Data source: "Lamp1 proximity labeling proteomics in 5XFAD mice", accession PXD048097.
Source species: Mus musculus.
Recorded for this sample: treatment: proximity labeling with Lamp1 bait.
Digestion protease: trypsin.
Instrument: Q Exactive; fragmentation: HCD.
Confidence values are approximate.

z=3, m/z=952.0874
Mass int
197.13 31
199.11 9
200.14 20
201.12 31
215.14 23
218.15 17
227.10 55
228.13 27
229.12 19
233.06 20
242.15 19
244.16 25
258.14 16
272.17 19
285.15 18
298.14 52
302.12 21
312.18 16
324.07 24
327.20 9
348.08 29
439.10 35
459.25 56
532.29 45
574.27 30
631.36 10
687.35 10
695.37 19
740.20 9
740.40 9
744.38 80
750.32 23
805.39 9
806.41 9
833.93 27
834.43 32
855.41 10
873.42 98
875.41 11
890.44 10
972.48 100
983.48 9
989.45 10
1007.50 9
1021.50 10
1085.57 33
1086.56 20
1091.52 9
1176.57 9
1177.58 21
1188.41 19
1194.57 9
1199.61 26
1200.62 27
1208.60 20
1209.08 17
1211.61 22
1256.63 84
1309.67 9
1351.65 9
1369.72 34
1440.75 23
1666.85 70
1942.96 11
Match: M(diox)C(cam)DPGM(ox)TAFEPEALGNLVEGLDFHR [likely, 65%] / M(diox)C(cam)DP(ox)GMTAFEPEALGNLVEGLDFHR [unlikely, 20%]
The fragments leave the site open.
Protein match: Calcium/calmodulin-dependent protein kinase type II subunit alpha (Camk2a, P11798) | Species: Mus musculus
Marked peaks for the first candidate: internal EP-CO (199.11) | internal NL-CO (200.14) | internal VE-CO (201.12) | internal EP (227.10) | internal NL (228.13) | internal VE (229.12) | internal ALG (242.15) | internal LGN (285.15) | internal PEA (298.14) | internal PGM(ox) (302.12) | y(2) (312.18) | b(2) (324.07) | internal NLV (327.20) | b(3) (439.10) | y(3) (459.25) | y(4) (574.27) | y(5) (687.35) | b(6) (740.20) | y(6) (744.38) | y(15)++ (833.93) | y(7)-H2O (855.41) | y(7) (873.42) | y(8) (972.48) | y(18)++ (1007.50) | y(9) (1085.57) | b(10) (1188.41) | y(10) (1199.61) | y(10) M+1 (1200.62) | y(11) (1256.63) | y(12) (1369.72) | y(13) (1440.75) | y(15) (1666.85) | y(17) (1942.96)